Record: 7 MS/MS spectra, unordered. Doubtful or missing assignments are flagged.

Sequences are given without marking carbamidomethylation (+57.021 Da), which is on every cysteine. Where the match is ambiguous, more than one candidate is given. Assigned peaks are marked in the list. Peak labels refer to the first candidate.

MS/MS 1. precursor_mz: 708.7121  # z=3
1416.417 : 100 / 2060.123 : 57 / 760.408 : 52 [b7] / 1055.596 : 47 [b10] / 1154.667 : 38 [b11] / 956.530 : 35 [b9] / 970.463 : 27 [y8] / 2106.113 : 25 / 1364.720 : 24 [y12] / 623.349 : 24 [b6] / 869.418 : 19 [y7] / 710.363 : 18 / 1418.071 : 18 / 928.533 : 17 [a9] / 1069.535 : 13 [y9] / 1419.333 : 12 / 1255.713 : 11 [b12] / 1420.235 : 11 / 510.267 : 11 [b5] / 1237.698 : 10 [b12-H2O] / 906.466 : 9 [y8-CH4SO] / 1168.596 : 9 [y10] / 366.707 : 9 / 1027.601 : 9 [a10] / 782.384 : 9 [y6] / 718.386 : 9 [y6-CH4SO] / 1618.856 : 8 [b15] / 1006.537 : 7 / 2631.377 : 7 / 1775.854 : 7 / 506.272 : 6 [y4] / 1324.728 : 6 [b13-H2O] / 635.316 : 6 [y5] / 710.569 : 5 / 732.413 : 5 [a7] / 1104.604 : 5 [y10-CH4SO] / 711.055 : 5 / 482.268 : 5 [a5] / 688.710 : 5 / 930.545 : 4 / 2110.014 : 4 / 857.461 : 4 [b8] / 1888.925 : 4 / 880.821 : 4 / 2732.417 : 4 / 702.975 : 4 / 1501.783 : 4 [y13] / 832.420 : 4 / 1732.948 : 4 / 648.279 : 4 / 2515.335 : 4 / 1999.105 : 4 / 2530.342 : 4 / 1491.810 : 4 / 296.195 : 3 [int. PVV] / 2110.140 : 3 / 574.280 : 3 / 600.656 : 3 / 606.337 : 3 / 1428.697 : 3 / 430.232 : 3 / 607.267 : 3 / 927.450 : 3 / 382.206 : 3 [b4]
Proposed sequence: QGT[-18.0106]LQIHPVVVTSFEIAM[+15.9949]R - 0.80

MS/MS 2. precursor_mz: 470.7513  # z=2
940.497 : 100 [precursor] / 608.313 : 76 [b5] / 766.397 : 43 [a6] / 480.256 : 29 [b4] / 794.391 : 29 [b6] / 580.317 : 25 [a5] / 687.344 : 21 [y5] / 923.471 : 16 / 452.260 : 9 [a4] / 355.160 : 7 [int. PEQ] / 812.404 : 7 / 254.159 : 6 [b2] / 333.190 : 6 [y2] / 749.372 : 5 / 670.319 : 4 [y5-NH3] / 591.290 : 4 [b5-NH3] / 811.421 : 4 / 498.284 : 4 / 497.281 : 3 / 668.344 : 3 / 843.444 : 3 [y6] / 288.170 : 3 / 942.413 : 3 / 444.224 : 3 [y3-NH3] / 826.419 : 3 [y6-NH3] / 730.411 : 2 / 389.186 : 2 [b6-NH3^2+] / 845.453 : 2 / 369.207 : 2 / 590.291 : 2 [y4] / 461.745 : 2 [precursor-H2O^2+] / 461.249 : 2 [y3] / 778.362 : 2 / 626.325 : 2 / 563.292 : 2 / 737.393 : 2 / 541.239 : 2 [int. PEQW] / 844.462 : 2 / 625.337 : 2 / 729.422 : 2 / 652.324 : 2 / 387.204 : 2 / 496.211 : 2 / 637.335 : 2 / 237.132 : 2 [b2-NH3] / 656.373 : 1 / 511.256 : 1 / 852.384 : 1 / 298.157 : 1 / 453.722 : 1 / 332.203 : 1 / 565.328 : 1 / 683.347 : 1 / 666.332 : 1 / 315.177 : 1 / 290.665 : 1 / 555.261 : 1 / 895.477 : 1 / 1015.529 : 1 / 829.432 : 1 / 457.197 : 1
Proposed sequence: PRPEQWK - 0.99
Chemical formula: C43H65N13O11 | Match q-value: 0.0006 | Source protein: Aspartate aminotransferase, mitochondrial (Got2, P05202)

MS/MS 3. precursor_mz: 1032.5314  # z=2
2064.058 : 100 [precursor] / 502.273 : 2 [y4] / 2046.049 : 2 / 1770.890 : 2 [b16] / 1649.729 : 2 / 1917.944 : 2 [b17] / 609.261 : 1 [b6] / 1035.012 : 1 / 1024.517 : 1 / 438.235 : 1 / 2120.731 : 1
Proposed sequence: AHIDGDHLTLLNVYHAFK - 0.60

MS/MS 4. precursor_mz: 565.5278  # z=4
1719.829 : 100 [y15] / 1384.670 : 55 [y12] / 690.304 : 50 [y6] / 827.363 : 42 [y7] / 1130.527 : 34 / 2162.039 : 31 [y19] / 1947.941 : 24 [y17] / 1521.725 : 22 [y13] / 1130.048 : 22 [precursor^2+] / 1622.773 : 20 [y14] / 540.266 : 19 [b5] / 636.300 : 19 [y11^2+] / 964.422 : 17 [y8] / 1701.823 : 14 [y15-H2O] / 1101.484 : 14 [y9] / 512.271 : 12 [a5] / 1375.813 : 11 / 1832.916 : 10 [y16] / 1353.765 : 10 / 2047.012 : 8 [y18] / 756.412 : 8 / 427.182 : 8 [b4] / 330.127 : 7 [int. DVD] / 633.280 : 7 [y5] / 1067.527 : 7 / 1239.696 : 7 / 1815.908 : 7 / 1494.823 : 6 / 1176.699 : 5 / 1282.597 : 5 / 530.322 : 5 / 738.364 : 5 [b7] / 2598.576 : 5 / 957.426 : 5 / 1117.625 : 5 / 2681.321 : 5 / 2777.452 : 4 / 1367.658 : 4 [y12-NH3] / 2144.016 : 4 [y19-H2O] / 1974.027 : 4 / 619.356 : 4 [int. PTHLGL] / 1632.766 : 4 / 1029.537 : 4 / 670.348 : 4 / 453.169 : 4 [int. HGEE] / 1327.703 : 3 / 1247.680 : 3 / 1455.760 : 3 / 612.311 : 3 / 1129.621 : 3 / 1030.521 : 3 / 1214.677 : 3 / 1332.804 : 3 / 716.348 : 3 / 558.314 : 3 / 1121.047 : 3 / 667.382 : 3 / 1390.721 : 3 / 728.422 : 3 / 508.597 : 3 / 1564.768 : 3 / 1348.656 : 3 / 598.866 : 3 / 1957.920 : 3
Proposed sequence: PDVDLPTHLGLHHHGEEAER - 0.99
Chemical formula: C97H147N31O32 | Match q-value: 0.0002 | Source protein: RNA polymerase II-associated protein 1 (Rpap1, Q80TE0)

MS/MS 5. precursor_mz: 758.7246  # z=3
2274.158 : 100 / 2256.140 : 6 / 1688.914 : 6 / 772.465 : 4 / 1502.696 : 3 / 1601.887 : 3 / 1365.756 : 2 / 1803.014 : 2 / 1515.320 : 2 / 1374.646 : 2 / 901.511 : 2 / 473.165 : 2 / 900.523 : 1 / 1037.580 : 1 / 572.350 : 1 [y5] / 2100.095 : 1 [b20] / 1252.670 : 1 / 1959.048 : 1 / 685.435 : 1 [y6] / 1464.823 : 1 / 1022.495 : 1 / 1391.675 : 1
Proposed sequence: GVVEDTLVTLQNPNALLGNLR with a calcium ion in place of two protons (+37.947 Da); the site is not settled - 0.40

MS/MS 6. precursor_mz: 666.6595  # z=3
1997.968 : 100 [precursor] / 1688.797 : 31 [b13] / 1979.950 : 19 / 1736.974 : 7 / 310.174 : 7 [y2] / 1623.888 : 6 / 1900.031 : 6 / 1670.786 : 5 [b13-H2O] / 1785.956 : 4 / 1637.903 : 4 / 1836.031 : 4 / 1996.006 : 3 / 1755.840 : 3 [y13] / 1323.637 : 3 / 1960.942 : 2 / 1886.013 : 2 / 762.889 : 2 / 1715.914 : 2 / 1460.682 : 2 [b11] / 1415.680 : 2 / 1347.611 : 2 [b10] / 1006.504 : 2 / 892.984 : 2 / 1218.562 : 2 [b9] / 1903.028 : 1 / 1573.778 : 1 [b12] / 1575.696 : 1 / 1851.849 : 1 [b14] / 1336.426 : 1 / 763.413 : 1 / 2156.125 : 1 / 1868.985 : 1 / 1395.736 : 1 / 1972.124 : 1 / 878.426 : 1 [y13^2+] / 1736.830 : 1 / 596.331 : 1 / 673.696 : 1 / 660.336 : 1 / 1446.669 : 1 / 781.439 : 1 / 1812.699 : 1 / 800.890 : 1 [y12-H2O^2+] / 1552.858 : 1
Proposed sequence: EIHLWFKPEELIDYK + a calcium ion in place of two protons (+37.947 Da) (site open) - 0.90

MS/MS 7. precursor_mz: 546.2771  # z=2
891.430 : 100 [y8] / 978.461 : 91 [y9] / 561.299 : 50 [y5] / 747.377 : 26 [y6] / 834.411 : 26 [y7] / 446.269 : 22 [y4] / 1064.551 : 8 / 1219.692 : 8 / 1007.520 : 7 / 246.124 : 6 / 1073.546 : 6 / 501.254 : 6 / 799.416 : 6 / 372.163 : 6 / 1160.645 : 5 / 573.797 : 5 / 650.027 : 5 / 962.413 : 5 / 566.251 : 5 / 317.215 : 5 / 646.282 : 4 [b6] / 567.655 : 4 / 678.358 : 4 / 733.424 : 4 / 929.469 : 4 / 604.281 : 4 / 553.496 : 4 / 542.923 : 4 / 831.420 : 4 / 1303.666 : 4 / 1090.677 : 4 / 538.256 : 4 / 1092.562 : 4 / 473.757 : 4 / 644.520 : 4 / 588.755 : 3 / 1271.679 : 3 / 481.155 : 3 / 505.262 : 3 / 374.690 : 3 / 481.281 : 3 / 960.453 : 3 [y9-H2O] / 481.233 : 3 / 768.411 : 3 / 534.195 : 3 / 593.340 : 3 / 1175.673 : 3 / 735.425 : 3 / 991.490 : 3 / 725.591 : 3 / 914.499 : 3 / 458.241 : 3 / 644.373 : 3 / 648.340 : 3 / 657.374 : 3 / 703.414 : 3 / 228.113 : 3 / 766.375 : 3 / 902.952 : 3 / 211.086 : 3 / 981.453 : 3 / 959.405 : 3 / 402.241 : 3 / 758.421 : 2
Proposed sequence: LSGSWDGTLR - 0.99
Chemical formula: C47H74N14O16 | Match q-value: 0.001 | Source protein: Small ribosomal subunit protein RACK1 (Rack1, P68040)

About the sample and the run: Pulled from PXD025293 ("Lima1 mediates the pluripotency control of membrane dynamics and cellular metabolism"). Species of origin: Mus musculus. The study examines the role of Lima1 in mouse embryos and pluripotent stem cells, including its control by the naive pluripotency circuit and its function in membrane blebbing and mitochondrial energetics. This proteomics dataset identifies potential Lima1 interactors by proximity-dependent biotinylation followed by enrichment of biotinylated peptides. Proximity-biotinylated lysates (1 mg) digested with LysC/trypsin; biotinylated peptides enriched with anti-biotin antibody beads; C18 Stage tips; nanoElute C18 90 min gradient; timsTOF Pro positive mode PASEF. Proteolysis was carried out with trypsin. For these measurements the instrument was timsTOF Pro. Processing: isotope clusters collapsed and converted to charge 1; other peaks left as measured.